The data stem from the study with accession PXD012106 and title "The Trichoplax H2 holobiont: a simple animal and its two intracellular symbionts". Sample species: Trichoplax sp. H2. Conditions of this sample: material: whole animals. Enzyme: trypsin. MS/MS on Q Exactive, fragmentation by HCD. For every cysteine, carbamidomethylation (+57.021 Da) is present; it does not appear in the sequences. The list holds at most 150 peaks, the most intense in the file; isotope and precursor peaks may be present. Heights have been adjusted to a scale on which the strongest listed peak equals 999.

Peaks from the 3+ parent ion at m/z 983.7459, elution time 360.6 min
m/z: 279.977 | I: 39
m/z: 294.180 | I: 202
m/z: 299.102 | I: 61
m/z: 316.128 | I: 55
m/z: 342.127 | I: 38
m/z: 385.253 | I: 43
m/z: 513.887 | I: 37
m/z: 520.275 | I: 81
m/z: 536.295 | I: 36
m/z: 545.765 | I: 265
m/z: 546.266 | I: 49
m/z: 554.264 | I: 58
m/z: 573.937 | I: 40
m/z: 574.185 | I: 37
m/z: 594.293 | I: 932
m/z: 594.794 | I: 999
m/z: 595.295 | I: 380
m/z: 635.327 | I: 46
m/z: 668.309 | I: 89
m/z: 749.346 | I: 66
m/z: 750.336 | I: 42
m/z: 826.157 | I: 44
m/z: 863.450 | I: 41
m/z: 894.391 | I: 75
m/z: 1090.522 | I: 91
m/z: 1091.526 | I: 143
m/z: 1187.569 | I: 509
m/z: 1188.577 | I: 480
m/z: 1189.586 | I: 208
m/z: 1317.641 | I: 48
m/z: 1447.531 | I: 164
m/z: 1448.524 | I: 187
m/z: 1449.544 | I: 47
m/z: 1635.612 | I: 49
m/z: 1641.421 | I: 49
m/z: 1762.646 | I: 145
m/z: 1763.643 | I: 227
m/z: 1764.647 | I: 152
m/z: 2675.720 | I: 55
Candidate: KPEDWDDEMDGEWEPPMIDNPEFK
Estimated confidence: 90%
Other candidates: -
Observed mass: 2948.216 Da
Order taken from the database: K1-E12, W13-E14, P16-I18, D19-N20, P21-E22, F23-K24
Fragment assignments: y2 294.180; internal-EW 316.128; internal-PED 342.127; y4 520.275; y9^2 545.765; y9^2 13C 546.266; internal-PPMID 554.264; y10^2 594.293; y10^2 13C 594.794; y10^2 13C2 595.295; internal-PPMIDN 668.309; y6 749.346; y9 1090.522; y10 1187.569; y10 13C 1188.577; y10 13C2 1189.586; b12 1447.531; b12 13C 1448.524; b14 1762.646; b14 13C 1763.643; b14 13C2 1764.647